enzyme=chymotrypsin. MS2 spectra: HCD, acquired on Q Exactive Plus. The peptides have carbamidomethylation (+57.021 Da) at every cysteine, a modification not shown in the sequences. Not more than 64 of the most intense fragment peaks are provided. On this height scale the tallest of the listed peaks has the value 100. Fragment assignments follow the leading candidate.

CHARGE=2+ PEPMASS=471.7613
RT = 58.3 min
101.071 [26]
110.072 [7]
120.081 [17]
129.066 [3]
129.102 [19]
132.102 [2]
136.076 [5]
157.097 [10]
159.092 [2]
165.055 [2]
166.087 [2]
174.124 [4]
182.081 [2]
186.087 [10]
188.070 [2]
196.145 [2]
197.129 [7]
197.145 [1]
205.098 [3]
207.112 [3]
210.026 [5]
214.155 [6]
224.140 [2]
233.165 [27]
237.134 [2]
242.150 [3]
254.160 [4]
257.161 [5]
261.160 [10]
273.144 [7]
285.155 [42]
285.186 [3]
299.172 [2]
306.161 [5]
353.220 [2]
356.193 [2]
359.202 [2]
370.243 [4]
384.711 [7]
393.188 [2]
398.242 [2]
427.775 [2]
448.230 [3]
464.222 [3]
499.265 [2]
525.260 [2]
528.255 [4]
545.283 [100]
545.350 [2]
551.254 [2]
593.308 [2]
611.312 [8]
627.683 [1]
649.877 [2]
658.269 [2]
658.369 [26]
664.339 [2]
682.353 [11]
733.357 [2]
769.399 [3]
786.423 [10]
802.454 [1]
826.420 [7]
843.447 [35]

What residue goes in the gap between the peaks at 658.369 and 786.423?
A gap of 128.054 fits glutamine (Q), residue mass 128.059.

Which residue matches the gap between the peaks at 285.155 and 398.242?
A residue mass of 113.084, that of leucine or isoleucine (L/I), matches the observed gap of 113.087.

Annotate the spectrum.
545.28 y4
285.16 b3
843.45 y7
658.37 y5
101.07 imm. Q
129.10 a2
157.10 b2
186.09 int(GQ)
786.42 y6
826.42 y7-NH3
384.71 y6-H2O++
273.14 y4++
214.16 int(QI-CO)
257.16 a3
528.26 y4-NH3
254.16 int(PR)
370.24 a4
242.15 int(QI)
205.10 y1
769.40 y6-NH3
448.23 y3
398.24 b4
159.09 imm. W
299.17 int(GQI)

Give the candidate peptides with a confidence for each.
VGQIPRSW (prob. 99%)

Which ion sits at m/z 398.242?
The ion b4 accounts for m/z 398.242: the first 4 residues (VGQI), charge 1+.

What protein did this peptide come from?
CUGBP Elav-like family member 2 (CELF2, O95319), residues 44 to 51.

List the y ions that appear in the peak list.
y1, y3, y4, y5, y6 and y7.

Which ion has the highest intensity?
The peak at m/z 545.283 is assigned to y4, which represents the last 4 residues (PRSW), charge 1+.